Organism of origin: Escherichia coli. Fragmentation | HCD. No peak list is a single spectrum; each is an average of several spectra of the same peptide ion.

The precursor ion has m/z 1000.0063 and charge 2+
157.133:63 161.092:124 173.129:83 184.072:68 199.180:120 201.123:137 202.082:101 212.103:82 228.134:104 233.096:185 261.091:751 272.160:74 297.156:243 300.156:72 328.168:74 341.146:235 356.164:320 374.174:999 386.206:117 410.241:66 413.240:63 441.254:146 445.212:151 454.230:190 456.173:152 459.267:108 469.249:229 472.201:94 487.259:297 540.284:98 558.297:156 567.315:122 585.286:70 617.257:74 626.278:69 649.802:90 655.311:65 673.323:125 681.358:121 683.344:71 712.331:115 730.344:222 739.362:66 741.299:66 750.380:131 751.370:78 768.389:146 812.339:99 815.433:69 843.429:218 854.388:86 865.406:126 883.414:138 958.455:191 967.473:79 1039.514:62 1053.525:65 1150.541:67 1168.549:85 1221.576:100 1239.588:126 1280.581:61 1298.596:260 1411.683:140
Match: EMLIADGIDPNELLNSLAA (high)
Bond coverage: 11 of 18 | Organism: Escherichia coli
Interpreted peaks:
157.133 63 ?
161.092 124 y2
173.129 83 internal SL-CO
184.072 68 internal NS-H2O
199.180 120 ?
201.123 137 internal SL
202.082 101 internal NS
212.103 82 internal PN
228.134 104 internal LN
233.096 185 a2
261.091 751 b2
272.160 74 internal SLA
297.156 243 ?
300.156 72 internal IAD
328.168 74 ?
341.146 235 internal PNE
356.164 320 b3-H2O
374.174 999 b3
386.206 117 internal NSLA
410.241 66 ?
413.240 63 internal LIAD
441.254 146 ?
445.212 151 ?
454.230 190 internal PNEL
456.173 152 internal DPNE
459.267 108 a4
469.249 229 b4-H2O
472.201 94 ?
487.259 297 b4
540.284 98 b5-H2O
558.297 156 b5
567.315 122 internal PNELL
585.286 70 ?
617.257 74 ?
626.278 69 ?
649.802 90 ?
655.311 65 b6-H2O
673.323 125 b6
681.358 121 internal PNELLN
683.344 71 ?
712.331 115 b7-H2O
730.344 222 b7
739.362 66 ?
741.299 66 ?
750.380 131 ?
751.370 78 ?
768.389 146 ?
812.339 99 ?
815.433 69 a8
843.429 218 b8
854.388 86 ?
865.406 126 ?
883.414 138 ?
958.455 191 b9
967.473 79 ?
1039.514 62 ?
1053.525 65 ?
1150.541 67 ?
1168.549 85 ?
1221.576 100 ?
1239.588 126 ?
1280.581 61 b12-H2O
1298.596 260 b12
1411.683 140 b13